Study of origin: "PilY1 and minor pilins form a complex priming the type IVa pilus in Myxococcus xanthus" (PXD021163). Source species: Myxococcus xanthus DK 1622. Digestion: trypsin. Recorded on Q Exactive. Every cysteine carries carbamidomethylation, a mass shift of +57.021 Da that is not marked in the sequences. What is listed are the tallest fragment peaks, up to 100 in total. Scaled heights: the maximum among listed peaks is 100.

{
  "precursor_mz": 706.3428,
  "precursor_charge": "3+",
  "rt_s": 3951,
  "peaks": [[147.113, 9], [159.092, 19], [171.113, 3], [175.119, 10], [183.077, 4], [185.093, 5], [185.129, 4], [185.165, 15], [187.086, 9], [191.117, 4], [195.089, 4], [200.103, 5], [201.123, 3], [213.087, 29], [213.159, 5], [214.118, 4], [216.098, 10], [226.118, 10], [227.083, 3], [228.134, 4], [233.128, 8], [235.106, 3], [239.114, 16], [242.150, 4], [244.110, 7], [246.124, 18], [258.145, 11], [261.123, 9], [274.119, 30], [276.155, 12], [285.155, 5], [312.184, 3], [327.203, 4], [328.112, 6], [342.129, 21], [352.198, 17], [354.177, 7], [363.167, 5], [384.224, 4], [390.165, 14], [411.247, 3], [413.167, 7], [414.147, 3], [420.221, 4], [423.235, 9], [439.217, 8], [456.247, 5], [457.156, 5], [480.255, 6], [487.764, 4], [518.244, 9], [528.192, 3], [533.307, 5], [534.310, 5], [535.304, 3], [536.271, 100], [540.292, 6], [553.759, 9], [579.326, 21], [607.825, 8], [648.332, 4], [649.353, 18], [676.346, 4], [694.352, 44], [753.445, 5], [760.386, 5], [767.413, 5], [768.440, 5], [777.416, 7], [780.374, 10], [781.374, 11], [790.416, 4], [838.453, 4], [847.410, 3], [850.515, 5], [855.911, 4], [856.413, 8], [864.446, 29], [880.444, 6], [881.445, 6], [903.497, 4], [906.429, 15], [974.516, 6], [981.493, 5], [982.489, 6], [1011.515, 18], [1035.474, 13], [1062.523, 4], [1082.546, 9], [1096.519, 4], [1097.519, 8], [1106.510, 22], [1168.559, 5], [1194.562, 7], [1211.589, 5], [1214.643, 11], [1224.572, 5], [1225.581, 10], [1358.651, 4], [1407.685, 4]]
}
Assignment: THLAGVDPDEAFSQIPYEK
How sure: near certain
Runners-up: none
PTMs: none
Calculated monoisotopic mass: 2116.0113 Da
Matched intensity: 59%
Backbone bonds with an ion: 16 of 18
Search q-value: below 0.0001
Measured neutral mass: 2116.007 Da
Peak labels: y1+ 147.113, y2+ 276.155, y3+ 439.217, y4+ 536.271, y5+ 649.353, y6+ 777.416, y7+ 864.446, y8+ 1011.515, y9+ 1082.546, y10+ 1211.589, b2+ 239.114, b3+ 352.198, b4+ 423.235, b5+ 480.255, b6+ 579.326, b7+ 694.352, b9+ 906.429, b10+ 1035.474, b10++ 518.244, b11+ 1106.510, b11++ 553.759, y2-H2O+ 258.145, y6-NH3+ 760.386, y10-NH3+ 1194.562, b7-H2O+ 676.346, int DP-CO 185.093, int LA 185.129, int DP 213.087, int SQ 216.098, int AGV 228.134, int PY-CO 233.128, int FS 235.106, int QI 242.150, int PY 261.123, int DPD 328.112, int PDE 342.129, int FSQ 363.167, int PYE 390.165, int PDEA 413.167, int DPDE 457.156